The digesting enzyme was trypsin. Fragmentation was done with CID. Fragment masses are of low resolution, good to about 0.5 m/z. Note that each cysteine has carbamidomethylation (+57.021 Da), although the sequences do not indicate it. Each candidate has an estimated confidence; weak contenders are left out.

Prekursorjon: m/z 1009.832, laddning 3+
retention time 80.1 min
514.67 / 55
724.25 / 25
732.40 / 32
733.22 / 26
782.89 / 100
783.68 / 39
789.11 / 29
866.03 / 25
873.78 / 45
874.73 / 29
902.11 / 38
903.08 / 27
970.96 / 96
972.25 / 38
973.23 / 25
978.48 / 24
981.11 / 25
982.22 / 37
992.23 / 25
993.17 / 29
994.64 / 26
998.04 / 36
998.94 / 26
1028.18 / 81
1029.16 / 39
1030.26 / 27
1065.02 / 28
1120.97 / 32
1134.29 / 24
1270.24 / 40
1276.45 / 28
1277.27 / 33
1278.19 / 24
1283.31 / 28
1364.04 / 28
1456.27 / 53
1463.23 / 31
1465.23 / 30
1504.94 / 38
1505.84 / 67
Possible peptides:
1. LMEGEHTGPINIGNPGEFTMLELAETVK: good
Backbone bonds with an ion: 8 of 27
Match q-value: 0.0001
Assignments: 732.40 [b14++] | 782.89 [y14++] | 789.11 [y7] | 873.78 [b17++] | 902.11 [y8] | 903.08 [y8 isotope] | 982.22 [y18++] | 998.04 [b19++] | 1065.02 [b10] | 1134.29 [y10] | 1276.45 [b24++] | 1463.23 [b14]